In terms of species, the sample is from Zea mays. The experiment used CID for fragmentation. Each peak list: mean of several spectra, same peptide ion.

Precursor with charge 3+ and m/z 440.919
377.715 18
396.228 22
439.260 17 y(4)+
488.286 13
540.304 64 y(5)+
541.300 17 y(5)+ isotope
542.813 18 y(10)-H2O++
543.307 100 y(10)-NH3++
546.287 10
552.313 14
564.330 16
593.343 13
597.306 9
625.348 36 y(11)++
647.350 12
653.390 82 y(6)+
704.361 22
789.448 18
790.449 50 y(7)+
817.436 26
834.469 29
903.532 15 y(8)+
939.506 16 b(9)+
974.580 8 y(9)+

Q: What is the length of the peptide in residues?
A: It has 12 residues.

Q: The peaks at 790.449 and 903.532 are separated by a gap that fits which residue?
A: A gap of 113.083 fits leucine or isoleucine (L/I), residue mass 113.084.

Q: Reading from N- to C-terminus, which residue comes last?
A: It is histidine (H).

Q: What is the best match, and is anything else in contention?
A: AFQALHLTGLLH
ID confidence: 0.99

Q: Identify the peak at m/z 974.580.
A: At m/z 974.580 the ion is y(9)+, which denotes the last 9 residues (ALHLTGLLH), charge 1+.

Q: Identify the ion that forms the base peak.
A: m/z 543.307, ion y(10)-NH3++, the last 10 residues (QALHLTGLLH), charge 2+ after loss of ammonia.